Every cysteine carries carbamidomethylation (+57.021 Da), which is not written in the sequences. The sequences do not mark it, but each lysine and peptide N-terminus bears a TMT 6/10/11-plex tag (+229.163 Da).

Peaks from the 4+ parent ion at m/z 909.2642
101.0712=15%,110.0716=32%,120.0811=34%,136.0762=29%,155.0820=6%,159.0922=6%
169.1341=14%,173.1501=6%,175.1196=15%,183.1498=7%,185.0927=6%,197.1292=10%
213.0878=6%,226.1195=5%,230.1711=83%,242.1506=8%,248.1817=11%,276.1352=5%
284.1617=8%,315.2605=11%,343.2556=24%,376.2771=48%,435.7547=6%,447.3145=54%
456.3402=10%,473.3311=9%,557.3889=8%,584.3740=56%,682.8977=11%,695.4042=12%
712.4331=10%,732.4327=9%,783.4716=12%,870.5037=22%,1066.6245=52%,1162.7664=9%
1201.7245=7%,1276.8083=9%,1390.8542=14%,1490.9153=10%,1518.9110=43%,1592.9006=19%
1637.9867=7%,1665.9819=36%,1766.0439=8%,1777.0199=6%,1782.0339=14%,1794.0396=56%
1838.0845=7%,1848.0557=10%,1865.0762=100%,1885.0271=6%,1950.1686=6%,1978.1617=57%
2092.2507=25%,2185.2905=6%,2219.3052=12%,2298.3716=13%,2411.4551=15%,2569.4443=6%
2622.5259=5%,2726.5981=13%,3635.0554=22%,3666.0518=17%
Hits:
1. IITFTKNNQFQALLQYADPVSAQHAK (0.99)
Formula: C158[13C]12H268N39[15N]3O45; Theoretical neutral mass: 3633.0287 Da; Precursor error: -0.3 ppm; Share of listed intensity explained: 79%; Source protein: Polypyrimidine tract-binding protein 1 (PTBP1, P26599); Location: 213-238; Organism: Homo sapiens; Precursor neutral mass: 3633.028 Da; Order taken from the database: F4-K6, L14-Q15, Y16-D18, P19-V20
Marked peaks: 376.2771 -> y1+, 447.3145 -> y2+, 584.3740 -> y3+, 712.4331 -> y4+, 783.4716 -> y5+, 870.5037 -> y6+, 435.7547 -> y6++, 1066.6245 -> y8+, 343.2556 -> b1+, 456.3402 -> b2+, 557.3889 -> b3+, 1162.7664 -> b6+, 1276.8083 -> b7+, 1390.8542 -> b8+, 1518.9110 -> b9+, 1665.9819 -> b10+, 1794.0396 -> b11+, 1865.0762 -> b12+, 1978.1617 -> b13+, 2219.3052 -> b15+, 695.4042 -> y4-NH3+, 1777.0199 -> b11-NH3+, 1848.0557 -> b12-NH3+, 315.2605 -> a1+, 1490.9153 -> a9+, 1637.9867 -> a10+, 1766.0439 -> a11+, 1950.1686 -> a13+, 169.1341 -> internal-PV-CO, 185.0927 -> internal-DP-CO, 197.1292 -> internal-PV, 213.0878 -> internal-DP, 242.1506 -> internal-LQ, 276.1352 -> internal-QF, 284.1617 -> internal-PVS, 101.0712 -> immonium Q, 110.0716 -> immonium H, 120.0811 -> immonium F, 136.0762 -> immonium Y, 230.1711 -> whole tag

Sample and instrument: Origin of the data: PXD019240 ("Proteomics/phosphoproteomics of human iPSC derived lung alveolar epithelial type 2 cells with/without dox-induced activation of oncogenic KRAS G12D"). The biological source of the sample is Homo sapiens. Sample details: strain: iPSC line with NKX2-1 GFP and SFTPC tdTomato reporters; material: iPSC-derived alveolar epithelial type 2 cells; genotype: doxycycline-inducible KRAS G12D in AAVS1; extract: whole proteome; tmt mix: doxycycline vs vehicle. Protein digestion was performed with trypsin. Acquisition was done on Q Exactive HF-X. Fragments with a clear isotope pattern were recalculated as singly charged ions.